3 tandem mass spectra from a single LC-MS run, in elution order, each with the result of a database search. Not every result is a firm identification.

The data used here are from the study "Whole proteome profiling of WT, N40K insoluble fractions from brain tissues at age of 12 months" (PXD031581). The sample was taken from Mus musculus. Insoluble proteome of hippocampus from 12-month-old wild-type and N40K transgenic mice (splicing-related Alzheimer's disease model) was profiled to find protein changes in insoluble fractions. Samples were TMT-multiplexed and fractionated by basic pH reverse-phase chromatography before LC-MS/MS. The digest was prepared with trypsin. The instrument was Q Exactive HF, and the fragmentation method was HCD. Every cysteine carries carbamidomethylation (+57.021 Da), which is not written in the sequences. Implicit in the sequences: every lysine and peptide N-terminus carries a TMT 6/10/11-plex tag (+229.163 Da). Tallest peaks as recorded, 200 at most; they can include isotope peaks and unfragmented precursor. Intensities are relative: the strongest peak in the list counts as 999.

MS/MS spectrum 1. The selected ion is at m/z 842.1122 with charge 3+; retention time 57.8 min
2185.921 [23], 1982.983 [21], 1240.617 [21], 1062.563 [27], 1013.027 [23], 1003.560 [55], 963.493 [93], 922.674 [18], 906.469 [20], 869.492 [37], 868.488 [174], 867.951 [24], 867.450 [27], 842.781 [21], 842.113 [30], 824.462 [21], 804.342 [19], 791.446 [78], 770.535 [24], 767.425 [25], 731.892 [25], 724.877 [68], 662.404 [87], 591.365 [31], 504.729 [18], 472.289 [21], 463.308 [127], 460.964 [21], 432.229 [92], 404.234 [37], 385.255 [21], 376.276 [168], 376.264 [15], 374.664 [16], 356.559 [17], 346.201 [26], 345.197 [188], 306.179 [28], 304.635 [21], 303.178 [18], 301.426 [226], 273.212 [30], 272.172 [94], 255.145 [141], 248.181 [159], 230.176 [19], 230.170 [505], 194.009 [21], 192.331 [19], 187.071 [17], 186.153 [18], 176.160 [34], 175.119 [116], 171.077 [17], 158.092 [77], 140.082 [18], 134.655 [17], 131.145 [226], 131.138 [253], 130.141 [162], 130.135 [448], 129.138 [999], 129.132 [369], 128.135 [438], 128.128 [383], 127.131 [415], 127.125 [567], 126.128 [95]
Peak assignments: -
Ranked matches: not identified

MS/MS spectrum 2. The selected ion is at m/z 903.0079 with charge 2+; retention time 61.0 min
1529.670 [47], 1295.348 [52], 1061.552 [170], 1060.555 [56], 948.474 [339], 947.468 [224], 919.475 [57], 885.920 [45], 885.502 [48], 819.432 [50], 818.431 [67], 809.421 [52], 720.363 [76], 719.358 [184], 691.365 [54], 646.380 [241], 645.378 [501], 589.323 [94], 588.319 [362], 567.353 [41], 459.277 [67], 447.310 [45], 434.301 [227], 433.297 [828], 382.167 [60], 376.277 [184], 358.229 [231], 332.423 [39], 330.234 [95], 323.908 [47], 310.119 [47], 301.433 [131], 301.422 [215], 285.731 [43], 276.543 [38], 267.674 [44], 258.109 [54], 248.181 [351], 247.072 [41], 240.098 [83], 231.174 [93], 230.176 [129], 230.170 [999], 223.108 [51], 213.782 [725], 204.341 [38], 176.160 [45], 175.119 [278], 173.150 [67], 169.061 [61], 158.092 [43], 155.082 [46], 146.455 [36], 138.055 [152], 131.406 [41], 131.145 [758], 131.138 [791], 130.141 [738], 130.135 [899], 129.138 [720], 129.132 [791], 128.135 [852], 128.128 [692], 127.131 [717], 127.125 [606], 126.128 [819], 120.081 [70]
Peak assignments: -
Ranked matches: unknown

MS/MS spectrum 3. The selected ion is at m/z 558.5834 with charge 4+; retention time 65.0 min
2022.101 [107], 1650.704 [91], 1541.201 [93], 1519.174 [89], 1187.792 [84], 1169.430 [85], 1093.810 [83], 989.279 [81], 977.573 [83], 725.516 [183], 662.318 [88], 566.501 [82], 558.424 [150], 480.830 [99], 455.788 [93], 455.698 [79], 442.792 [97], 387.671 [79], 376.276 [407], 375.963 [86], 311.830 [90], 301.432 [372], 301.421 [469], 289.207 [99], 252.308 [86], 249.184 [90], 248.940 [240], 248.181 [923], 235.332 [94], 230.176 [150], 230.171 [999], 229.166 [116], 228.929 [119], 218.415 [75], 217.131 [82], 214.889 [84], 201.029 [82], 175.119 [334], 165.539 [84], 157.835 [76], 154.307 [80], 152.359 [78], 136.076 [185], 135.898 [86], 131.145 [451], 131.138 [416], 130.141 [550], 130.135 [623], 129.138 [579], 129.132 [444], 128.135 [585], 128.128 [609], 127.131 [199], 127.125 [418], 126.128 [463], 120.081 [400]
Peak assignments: -
Ranked matches: unknown